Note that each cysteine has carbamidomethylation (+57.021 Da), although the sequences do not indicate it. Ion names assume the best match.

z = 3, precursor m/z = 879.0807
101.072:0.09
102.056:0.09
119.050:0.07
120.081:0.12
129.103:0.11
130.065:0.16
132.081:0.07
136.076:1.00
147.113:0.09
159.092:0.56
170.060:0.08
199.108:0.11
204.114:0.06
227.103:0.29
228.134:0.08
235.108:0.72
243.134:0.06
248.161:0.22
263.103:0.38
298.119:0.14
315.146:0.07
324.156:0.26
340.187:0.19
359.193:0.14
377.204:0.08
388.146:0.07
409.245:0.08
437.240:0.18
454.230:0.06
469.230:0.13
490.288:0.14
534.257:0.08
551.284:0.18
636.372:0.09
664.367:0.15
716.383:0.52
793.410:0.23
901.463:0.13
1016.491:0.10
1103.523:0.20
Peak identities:
mz,ion
101.07,Q immonium
102.06,E immonium
120.08,F immonium
129.10,y1-18
136.08,Y immonium
147.11,y1
159.09,W immonium
199.11,internal PE-28
227.10,internal PE
228.13,internal IN
235.11,a2
243.13,internal EI
248.16,y2
263.10,b2
315.15,internal WQ
324.16,internal PPE
340.19,internal PEI
359.19,y3-18
377.20,y3
388.15,internal QSN(deam)G
437.24,internal PPEI
454.23,internal PEIN
469.23,internal PELE
490.29,y4
551.28,internal PPEIN
664.37,internal PPEINI
716.38,y6
901.46,y8
1016.49,y9
1103.52,y10
Assignment: DFYPPEINIEWQSN(deam)GQPELETK
Match confidence: 90%
PTMs: deamidation on N14
Matched intensity: 86%
Cleavages seen: 9 of 21

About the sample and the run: Taxon: Equus caballus. Recorded for this sample: material: synovial fluid; extract: native (no depletion). The proteins were cleaved with trypsin. Instrument | Q Exactive.